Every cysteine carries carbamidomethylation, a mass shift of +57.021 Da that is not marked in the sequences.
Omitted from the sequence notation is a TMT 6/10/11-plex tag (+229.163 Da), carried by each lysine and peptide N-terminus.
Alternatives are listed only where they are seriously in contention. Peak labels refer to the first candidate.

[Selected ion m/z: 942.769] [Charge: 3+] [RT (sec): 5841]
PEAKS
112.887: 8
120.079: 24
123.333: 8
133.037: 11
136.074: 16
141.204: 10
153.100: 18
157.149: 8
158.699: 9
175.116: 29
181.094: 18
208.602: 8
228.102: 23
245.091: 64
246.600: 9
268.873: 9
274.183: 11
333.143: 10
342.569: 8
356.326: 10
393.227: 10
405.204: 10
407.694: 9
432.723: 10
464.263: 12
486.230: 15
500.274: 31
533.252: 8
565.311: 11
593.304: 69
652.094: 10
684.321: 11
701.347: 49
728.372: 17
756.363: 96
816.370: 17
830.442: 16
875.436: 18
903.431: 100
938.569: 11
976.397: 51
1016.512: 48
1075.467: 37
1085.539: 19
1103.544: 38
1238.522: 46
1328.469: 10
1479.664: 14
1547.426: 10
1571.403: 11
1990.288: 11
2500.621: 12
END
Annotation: imm(F) 120.079; imm(Y) 136.074; y1 175.116; int PM[Oxidation] 245.091; y2 274.183; b1 393.227; int LQY 405.204; b2 464.263; int PM[Oxidation]LQ 486.230; y4 500.274; a3 565.311; b3 593.304; y6-NH3 684.321; y6 701.347; a4 728.372; b4 756.363; y7 816.370; a5 875.436; b5 903.431; y8 976.397; b6 1016.512; y9 1075.467; b7-H2O 1085.539; b7 1103.544; y10 1238.522; y12 1479.664
First choice: YAEYFISPM[Oxidation]LQYVCDNSPEVR (prob. 99%)
Elemental formula: C124[13C]4H189N28[15N]O39S2 | Explained intensity: 75% | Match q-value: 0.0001 | From protein: Importin-5 (Ipo5, Q8BKC5) | Residues: 902-922

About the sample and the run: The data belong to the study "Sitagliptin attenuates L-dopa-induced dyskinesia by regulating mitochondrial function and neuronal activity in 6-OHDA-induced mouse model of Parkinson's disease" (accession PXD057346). Species: Mus musculus. Sample details: run type: fraction series; material: striatum; mixed conditions: vehicle + L-dopa and sitagliptin + L-dopa; fraction: fraction 01. Digestion of the proteins employed trypsin. The instrument in this experiment was Orbitrap Exploris 240; ions were fragmented by HCD.